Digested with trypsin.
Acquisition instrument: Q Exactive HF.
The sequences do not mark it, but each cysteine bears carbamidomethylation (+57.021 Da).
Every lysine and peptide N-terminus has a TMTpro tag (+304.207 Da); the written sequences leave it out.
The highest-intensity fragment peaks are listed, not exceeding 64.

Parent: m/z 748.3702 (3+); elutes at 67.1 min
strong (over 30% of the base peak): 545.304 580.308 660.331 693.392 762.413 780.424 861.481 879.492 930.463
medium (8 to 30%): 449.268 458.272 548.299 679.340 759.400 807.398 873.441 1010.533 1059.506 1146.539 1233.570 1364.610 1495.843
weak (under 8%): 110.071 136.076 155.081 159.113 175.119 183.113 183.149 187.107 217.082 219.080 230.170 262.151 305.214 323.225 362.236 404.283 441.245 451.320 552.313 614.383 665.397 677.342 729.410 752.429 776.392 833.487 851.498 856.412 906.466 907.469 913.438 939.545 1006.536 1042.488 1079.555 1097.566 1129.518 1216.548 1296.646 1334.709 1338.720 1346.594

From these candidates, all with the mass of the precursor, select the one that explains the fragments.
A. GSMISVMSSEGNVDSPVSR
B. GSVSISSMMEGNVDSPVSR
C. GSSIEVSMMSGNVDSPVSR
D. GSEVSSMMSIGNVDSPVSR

The answer is A. The b and y ions that match come to 20 for A, 11 for B, 10 for C and 10 for D.

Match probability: 0.99
Annotated peaks:
762.413 → b5-H2O
780.424 → b5
545.304 → y5
930.463 → y9
580.308 → b3
879.492 → b6
861.481 → b6-H2O
660.331 → y6
693.392 → b4
1233.570 → y12
1146.539 → y11
1059.506 → y10
458.272 → y4
1364.610 → y13
1010.533 → b7
873.441 → y8
759.400 → y7
449.268 → b2
175.119 → y1
552.313 → a3
851.498 → a6
262.151 → y2
1216.548 → y12-NH3
441.245 → y4-NH3
1346.594 → y13-H2O
665.397 → a4
913.438 → y9-NH3
305.214 → intact tag
1097.566 → b8
219.080 → internal SM
1042.488 → y10-NH3
217.082 → internal SE
159.113 → internal SV-CO
1129.518 → y11-NH3
187.107 → internal SV
362.236 → b1
752.429 → a5
1079.555 → b8-H2O
856.412 → y8-NH3